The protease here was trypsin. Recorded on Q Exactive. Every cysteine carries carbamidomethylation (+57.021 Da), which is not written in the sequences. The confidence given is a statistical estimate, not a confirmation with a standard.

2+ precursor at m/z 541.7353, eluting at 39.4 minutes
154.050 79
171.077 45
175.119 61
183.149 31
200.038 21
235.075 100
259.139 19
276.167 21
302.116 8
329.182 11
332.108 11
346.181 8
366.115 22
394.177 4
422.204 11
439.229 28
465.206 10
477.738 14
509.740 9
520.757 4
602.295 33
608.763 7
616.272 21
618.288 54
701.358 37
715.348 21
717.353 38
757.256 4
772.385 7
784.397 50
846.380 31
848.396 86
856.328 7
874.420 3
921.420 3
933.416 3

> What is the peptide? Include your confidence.
SM[+15.9949]M[+15.9949]VYYTR
Conf.: secure, 99%

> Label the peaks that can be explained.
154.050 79 ?
171.077 45 b(2)-CH4SO+
175.119 61 y(1)+
183.149 31 ?
200.038 21 ?
235.075 100 b(2)+
259.139 19 y(2)-NH3+
276.167 21 y(2)+
302.116 8 ?
329.182 11 ?
332.108 11 ?
346.181 8 ?
366.115 22 ?
394.177 4 ?
422.204 11 y(3)-NH3+
439.229 28 y(3)+
465.206 10 ?
477.738 14 ?
509.740 9 prec-CH4SO++
520.757 4 ?
602.295 33 y(4)+
608.763 7 ?
616.272 21 ?
618.288 54 ?
701.358 37 y(5)+
715.348 21 ?
717.353 38 ?
757.256 4 ?
772.385 7 ?
784.397 50 y(6)-CH4SO+
846.380 31 ?
848.396 86 y(6)+
856.328 7 ?
874.420 3 ?
921.420 3 ?
933.416 3 ?

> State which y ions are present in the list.
y1, y2, y3, y4, y5 and y6.

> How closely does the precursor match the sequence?
The calculated m/z equals 541.7359; accordingly, the error equals -1.1 ppm.

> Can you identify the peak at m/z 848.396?
The ion y(6)+ gives the peak at m/z 848.396; it corresponds to the last 6 residues (MVYYTR), charge 1+.